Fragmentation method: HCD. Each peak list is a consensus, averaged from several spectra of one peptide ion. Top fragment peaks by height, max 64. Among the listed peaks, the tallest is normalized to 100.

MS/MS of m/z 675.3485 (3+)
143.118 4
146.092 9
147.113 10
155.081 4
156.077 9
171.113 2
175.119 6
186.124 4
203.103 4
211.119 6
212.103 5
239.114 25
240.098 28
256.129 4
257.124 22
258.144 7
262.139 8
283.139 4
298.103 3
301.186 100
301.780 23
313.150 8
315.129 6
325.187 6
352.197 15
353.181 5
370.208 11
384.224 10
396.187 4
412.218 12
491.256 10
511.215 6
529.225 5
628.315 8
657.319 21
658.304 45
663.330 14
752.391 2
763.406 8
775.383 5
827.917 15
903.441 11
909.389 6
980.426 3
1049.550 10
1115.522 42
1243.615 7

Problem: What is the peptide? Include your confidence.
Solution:
- QQLPGTGVKPDQFHSQTR 99%

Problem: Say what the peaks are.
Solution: y1+ at 175.119, b2-H2O+ at 239.114, b2-NH3+ at 240.098, internal-PGT at 256.129, b2+ at 257.124, internal-TGV at 258.144, internal-PGTG at 313.150, b3-H2O+ at 352.197, b3-NH3+ at 353.181, b3+ at 370.208, internal-PGTGV at 412.218, y4+ at 491.256, y5+ at 628.315, y11-NH3++ at 663.330, b8-H2O+ at 763.406, y6+ at 775.383, y15++ at 827.917, y7+ at 903.441, y9+ at 1115.522, y10+ at 1243.615

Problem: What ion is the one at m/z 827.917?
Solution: m/z 827.917 is labelled y15++, which refers to the last 15 residues (PGTGVKPDQFHSQTR), charge 2+.

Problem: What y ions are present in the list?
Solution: y1, y4, y5, y6, y7, y9, y10 and y15.

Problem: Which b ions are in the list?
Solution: b2 and b3.